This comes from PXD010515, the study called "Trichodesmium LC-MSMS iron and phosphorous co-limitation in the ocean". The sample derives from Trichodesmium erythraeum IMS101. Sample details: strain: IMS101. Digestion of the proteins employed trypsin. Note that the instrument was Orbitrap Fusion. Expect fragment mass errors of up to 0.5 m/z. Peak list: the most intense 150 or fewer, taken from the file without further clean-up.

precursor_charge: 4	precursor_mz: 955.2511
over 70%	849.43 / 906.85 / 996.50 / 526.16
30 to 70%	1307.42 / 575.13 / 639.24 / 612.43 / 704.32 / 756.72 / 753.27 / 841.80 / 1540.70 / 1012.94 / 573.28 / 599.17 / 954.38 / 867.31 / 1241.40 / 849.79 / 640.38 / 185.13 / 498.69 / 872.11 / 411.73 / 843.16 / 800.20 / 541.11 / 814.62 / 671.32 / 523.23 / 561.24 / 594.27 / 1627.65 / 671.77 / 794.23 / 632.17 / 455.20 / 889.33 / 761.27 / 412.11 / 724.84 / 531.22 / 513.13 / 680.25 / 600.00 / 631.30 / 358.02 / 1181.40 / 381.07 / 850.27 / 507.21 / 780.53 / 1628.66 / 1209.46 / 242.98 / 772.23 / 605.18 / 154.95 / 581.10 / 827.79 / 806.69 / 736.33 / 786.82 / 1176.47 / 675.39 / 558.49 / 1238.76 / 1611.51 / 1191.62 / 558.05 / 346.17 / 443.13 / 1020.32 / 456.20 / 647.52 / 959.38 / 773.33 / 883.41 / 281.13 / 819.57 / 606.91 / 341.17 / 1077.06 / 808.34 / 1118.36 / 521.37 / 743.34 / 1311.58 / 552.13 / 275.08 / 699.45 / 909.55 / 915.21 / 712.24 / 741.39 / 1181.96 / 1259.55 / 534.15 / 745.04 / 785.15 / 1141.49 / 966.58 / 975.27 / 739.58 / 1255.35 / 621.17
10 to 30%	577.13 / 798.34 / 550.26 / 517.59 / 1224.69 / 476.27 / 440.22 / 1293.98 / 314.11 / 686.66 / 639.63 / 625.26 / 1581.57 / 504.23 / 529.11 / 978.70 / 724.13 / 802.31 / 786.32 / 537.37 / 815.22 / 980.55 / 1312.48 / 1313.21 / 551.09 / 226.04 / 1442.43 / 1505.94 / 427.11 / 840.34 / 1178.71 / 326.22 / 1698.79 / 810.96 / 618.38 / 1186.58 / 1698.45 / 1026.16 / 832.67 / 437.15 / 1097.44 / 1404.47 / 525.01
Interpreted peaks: b8 (849.43); y17^2 (906.85); b9 (996.50); b5 (526.16); b6 (639.24); y14 (1540.70); a2 (185.13); y15 (1627.65); b4 (455.20); y15 iso1 (1628.66); y11 (1209.46); b7 (736.33); b3 (341.17); y24^2 (1311.58); y2 (275.08); y23^2 (1255.35); y5 (577.13); y4 (476.27); y16 (1698.79); b4-H2O (437.15)
Potential peptides:
1. IVQNALPIFAELENNLNILASTETTNQSTTTSNKK (90%)
PTMs: none | Theoretical neutral mass: 3816.9745 Da | Mass error: +0.2 ppm | Taxon: Trichodesmium erythraeum | Order taken from the database: I1-Q3, A10-E11, E13-I18, T22-T24, T25-T30, S32-N33